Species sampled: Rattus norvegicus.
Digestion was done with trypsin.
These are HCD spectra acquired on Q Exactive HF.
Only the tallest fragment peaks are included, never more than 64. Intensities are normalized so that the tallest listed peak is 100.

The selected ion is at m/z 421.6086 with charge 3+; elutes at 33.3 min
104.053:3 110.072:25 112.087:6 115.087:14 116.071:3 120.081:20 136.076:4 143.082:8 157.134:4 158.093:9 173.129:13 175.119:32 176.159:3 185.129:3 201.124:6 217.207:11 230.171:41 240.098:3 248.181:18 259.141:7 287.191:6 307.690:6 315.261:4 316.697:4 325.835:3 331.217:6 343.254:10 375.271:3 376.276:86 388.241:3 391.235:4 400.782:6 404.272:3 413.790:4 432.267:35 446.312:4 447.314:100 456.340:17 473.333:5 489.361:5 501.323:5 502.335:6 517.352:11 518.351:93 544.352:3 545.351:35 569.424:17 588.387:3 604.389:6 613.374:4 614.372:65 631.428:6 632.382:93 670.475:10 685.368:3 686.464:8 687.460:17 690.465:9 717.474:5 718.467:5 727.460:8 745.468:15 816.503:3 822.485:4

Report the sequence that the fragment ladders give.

Converting the precursor at m/z 421.6086 (3+) to neutral mass gives 1261.804 Da.

The y series is read from the C-terminus and starts from water plus a proton (19.018):
y1 376.276: +357.258 = K(+229.16)
y2 447.314: +71.038 = A
y3 518.351: +71.037 = A
y5 718.467: +200.116 = a gap, perhaps L/I + S, or T + V
From the last y ion to the intact peptide (MH+): 544.34 = residues not identified by this step

b series, N-terminal end first, starting from the mass of a proton (1.007):
b1 331.217: +330.210 = T with the terminal +229.16
b2 432.267: +101.050 = T
b3 545.351: +113.084 = L/I
b4 632.382: +87.031 = S
b5 745.468: +113.086 = L/I
b6 816.503: +71.035 = A
MH+ minus water minus the last b ion: 428.30 = a gap, perhaps A + K(+229.16)

The spectrum matches [+229.1629]-TTISIAAK[+229.1629], whose calculated mass is 1261.801 Da. The mass differences alone cannot distinguish L from I.

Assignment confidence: secure
Marked peaks: {"115.09": "internal AA-28", "143.08": "internal AA", "157.13": "internal IA-28", "173.13": "internal IS-28", "185.13": "internal IA", "201.12": "internal IS", "230.17": "whole tag", "331.22": "b1", "376.28": "y1", "404.27": "a2", "432.27": "b2", "447.31": "y2", "501.32": "y3-17", "517.35": "a3", "518.35": "y3", "545.35": "b3", "604.39": "a4", "614.37": "b4-18", "632.38": "b4", "717.47": "a5", "718.47": "y5", "727.46": "b5-18", "745.47": "b5", "816.50": "b6"}